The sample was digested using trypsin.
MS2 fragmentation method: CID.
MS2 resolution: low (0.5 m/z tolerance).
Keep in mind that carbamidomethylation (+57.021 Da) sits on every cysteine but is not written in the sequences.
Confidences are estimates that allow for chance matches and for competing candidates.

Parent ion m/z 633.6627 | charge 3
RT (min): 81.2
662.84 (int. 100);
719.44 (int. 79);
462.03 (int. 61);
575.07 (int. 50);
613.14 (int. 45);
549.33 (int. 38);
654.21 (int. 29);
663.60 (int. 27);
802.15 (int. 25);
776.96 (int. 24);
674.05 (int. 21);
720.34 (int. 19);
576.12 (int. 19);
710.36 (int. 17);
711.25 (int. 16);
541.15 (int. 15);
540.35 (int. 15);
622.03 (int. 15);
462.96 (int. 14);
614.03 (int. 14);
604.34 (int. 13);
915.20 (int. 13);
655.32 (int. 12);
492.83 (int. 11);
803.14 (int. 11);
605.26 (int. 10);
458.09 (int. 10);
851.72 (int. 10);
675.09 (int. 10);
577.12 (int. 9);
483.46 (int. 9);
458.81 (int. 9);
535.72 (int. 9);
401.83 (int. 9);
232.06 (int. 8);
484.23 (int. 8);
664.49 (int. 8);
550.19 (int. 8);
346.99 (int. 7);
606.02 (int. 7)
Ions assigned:
232.06  y2+
346.99  y3+
462.03  y4+
575.07  y5+
674.05  y6+
802.15  y7+
915.20  y8+
458.09  y8++
622.03  y11++
492.83  b9++
549.33  b10++
613.14  b11++
662.84  b12++
719.44  b13++
776.96  b14++
710.36  b13-H2O++
462.96  y4+ M+1
576.12  y5+ M+1
675.09  y6+ M+1
803.14  y7+ M+1
Leading candidate: AHSNVFNTLLQVLDDGR
How sure: confident
Elemental formula: C82H131N25O27 | Precursor error: +0.9 ppm | Explained intensity: 69% | Backbone bonds with an ion: 8 of 16 | Order not shown by the fragments: A1-F6, N7-L9, G16-R17